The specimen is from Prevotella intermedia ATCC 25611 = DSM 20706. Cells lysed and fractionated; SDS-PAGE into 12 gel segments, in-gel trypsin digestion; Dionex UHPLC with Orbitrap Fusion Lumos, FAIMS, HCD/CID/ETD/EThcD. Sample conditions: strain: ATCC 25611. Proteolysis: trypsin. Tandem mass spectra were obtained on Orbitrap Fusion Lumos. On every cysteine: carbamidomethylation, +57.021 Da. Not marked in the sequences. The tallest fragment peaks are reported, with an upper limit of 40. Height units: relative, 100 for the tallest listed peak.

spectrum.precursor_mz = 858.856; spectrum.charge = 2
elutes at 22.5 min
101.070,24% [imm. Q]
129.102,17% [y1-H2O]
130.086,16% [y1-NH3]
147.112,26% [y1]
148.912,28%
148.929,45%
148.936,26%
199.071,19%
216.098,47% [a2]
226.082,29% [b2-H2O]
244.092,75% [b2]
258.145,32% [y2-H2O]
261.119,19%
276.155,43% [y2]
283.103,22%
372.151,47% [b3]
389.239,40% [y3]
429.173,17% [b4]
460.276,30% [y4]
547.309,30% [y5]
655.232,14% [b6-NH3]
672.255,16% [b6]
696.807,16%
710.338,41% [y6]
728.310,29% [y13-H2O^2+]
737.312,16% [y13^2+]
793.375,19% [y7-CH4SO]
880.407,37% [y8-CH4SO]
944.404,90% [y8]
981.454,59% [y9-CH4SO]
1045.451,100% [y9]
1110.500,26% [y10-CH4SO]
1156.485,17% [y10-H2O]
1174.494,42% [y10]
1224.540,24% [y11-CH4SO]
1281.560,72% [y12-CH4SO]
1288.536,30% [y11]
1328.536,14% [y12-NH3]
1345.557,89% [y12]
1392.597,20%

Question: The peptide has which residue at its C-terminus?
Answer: Lysine (K)

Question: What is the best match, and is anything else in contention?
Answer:
  NEQGNETSM[Oxidation]M[Dioxidation]SALEK 0.90

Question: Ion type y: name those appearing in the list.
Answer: y1, y2, y3, y4, y5, y6, y8, y9, y10, y11, y12 and y13.

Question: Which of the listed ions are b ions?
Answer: b2, b3, b4 and b6.

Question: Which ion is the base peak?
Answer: The ion at m/z 1045.451 is y9, corresponding to the last 9 residues (TSMMSALEK), charge 1+.